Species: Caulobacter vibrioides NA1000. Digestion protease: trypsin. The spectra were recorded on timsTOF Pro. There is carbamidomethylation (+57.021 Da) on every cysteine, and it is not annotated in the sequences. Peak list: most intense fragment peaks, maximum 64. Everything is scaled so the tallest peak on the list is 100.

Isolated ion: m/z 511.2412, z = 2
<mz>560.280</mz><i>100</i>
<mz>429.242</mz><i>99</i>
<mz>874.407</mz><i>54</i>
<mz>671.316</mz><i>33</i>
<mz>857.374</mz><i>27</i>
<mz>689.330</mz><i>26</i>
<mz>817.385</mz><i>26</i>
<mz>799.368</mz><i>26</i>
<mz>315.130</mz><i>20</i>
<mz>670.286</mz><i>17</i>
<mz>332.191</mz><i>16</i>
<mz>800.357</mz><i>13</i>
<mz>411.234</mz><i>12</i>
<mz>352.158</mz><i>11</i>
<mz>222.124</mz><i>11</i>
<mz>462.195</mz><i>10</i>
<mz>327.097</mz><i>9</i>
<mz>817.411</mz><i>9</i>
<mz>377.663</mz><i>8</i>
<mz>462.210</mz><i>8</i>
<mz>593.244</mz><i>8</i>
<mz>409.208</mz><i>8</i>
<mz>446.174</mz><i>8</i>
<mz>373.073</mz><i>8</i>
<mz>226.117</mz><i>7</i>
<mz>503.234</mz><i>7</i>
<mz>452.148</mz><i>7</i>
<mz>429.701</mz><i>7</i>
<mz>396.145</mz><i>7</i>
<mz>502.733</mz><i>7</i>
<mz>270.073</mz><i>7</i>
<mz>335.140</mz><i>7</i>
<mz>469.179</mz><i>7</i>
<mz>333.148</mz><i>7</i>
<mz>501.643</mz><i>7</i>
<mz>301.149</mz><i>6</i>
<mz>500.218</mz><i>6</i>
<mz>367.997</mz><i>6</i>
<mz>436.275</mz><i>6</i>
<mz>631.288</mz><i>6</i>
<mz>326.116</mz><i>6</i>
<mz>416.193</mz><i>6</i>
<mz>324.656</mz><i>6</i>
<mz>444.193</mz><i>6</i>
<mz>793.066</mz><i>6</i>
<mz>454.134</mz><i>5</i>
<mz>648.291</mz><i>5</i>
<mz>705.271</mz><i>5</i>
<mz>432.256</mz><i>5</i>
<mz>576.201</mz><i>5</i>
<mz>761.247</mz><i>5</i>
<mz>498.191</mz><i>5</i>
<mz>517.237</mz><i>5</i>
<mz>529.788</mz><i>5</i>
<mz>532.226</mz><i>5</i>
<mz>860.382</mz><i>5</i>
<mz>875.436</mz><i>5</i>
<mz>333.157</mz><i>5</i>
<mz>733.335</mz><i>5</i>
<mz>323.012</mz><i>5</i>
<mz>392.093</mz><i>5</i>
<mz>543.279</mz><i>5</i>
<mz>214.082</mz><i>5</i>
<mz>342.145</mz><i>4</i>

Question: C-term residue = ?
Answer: Lysine, i.e. K.

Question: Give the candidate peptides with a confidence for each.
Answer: FGQEMPAGGK (0.99)

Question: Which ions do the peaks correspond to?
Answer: 226.117 is int. PAG, 315.130 is int. GQE, 332.191 is y(4), 333.157 is b(3), 429.242 is y(5), 444.193 is b(4)-H2O, 462.195 is b(4), 502.733 is prec-NH3 2+, 503.234 is prec-NH3 2+ M+1, 560.280 is y(6), 576.201 is b(5)-NH3, 593.244 is b(5), 671.316 is y(7)-H2O, 689.330 is y(7), 799.368 is y(8)-H2O, 800.357 is y(8)-NH3, 817.385 is y(8), 857.374 is b(9)-H2O, 874.407 is y(9)

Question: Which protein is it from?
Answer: M23 family peptidoglycan-specific endopeptidase LdpF (ldpF, A0A0H3CDN2), residues 240 to 249.